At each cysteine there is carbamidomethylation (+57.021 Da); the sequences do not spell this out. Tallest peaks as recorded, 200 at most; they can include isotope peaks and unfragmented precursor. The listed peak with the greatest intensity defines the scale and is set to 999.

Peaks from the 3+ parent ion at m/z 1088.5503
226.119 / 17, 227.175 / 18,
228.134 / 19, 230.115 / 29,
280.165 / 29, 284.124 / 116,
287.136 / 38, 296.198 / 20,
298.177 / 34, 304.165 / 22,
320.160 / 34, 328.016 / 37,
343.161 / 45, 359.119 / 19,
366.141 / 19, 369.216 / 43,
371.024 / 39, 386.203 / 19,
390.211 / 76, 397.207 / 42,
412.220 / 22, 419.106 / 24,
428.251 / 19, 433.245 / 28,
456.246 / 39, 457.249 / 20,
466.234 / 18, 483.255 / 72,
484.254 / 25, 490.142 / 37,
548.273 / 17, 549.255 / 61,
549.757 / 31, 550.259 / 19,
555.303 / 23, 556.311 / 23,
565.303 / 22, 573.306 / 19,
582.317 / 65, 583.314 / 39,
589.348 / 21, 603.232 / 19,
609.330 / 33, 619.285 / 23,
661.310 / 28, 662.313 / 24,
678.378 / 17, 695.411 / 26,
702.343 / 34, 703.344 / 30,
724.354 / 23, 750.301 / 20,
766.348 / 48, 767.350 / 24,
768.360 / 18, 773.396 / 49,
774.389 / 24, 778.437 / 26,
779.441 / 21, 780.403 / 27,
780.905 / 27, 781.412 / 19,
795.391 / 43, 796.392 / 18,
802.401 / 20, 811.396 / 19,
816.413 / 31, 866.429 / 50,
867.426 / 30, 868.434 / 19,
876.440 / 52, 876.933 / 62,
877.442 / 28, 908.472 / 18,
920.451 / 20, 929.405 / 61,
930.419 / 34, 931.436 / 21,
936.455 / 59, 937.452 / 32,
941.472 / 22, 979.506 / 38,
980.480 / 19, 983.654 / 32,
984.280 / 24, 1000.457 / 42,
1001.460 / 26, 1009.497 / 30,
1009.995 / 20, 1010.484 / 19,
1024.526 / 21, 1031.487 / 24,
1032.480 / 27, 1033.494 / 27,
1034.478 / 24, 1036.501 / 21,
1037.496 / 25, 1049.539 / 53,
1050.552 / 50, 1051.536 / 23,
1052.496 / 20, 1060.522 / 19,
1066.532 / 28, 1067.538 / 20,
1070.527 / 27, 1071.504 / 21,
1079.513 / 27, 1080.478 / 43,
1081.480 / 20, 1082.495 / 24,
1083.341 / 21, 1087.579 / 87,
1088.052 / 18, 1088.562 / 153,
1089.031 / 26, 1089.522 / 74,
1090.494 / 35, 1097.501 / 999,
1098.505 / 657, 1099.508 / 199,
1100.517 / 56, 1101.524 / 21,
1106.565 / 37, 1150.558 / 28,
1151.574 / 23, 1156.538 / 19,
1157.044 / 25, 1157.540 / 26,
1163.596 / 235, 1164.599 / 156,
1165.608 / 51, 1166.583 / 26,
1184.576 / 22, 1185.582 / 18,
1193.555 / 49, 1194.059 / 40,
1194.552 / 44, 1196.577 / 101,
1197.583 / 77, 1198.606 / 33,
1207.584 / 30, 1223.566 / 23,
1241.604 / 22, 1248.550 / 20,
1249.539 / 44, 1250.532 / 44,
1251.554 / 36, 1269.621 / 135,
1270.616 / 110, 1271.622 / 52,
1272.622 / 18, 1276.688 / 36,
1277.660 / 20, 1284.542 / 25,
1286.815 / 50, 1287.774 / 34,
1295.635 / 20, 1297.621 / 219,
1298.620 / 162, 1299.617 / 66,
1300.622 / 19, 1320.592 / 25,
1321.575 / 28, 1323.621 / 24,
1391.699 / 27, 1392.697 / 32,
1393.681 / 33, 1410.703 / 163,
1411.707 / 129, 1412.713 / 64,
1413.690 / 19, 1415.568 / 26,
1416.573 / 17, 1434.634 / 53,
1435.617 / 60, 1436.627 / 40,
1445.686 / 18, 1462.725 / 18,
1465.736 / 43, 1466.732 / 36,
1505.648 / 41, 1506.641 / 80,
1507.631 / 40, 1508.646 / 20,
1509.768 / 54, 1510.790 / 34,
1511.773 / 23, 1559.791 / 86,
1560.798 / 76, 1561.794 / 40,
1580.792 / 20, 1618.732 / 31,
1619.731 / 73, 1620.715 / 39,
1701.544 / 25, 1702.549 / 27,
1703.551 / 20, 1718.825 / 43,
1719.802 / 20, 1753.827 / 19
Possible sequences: {"MKETAEAYLGQPVKHAVITVPAYFNDSQR": "good"}
Modified residues: none
Elemental formula: C146H227N39O44S
Calculated mass: 3262.6445 Da
Intensity explained: 40%
Bond coverage: 12 of 28
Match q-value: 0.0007
Protein: Heat shock 70 kDa protein 6 (HSPA6, P17066)
Taxon: Homo sapiens
Stretches of unproven order: M1-L9, G10-H15, N25-D26, S27-R29
Annotated peaks: 280.165 [internal TVP-18]; 298.177 [internal TVP]; 369.216 [internal TVPA]; 390.211 [y3]; 549.255 [y9^2]; 549.757 [y9^2 M+1]; 550.259 [y9^2 M+2]; 619.285 [y5]; 766.348 [y6]; 767.350 [y6 M+1]; 768.360 [y6 M+2]; 929.405 [y7]; 1000.457 [y8]; 1001.460 [y8 M+1]; 1009.497 [a9]; 1037.496 [b9]; 1080.478 [y9-17]; 1081.480 [y9-17 M+1]; 1088.562 [parent^3]; 1097.501 [y9]; 1098.505 [y9 M+1]; 1099.508 [y9 M+2]; 1100.517 [y9 M+3]; 1196.577 [y10]; 1197.583 [y10 M+1]; 1297.621 [y11]; 1298.620 [y11 M+1]; 1299.617 [y11 M+2]; 1300.622 [y11 M+3]; 1392.697 [y12-18]; 1393.681 [y12-17]; 1410.703 [y12]; 1411.707 [y12 M+1]; 1412.713 [y12 M+2]; 1509.768 [y13]; 1580.792 [y14]

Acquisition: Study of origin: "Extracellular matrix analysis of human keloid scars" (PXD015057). Sampled organism(s): Homo sapiens. Conditions of this sample: material: dermis (de-epithelialized skin); extract: 0.5 M sodium chloride (loosely bound ECM fraction). The protease here was trypsin. Analysis was carried out on Q Exactive.